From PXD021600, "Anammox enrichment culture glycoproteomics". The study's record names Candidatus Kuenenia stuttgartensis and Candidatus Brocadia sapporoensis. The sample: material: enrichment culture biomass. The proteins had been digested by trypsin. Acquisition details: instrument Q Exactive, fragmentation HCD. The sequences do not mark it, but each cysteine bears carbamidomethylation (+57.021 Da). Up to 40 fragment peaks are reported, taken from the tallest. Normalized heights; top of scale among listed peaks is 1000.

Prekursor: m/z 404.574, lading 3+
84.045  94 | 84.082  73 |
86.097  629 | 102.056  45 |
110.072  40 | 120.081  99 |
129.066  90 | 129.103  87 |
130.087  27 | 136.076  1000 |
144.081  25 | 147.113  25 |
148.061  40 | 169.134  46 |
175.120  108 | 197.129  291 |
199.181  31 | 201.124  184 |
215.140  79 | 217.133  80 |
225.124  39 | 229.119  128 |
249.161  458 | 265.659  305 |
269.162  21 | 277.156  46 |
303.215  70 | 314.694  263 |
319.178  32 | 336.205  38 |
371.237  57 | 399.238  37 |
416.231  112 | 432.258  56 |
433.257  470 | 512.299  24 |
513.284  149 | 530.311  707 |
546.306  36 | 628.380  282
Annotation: 175.12 -> y1 +R, 303.22 -> y2 +K, 432.26 -> y3 +E, 628.38 -> y5 +PV, 314.69 -> y5²⁺, 371.24 -> y6²⁺ +L, 225.12 -> b2-H2O, 102.06 -> a1, 215.14 -> a2, 84.05 -> immonium E-H2O, 84.08 -> immonium K-NH3, 86.10 -> immonium L/I
First choice: EIDLLPVEKR
Chance of being right: 99%
Runners-up: none
Mods: none | Bonds covered: 5 of 9 | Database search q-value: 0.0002 | Protein: Putative NAD(P) oxidoreductase, FAD-containing subunit (KsCSTR_46790, Q1PW50) | Organism: Kuenenia stuttgartiensis | Measured neutral mass: 1210.700 Da | Order not fixed by the main ion series: E1-L4, P6-V7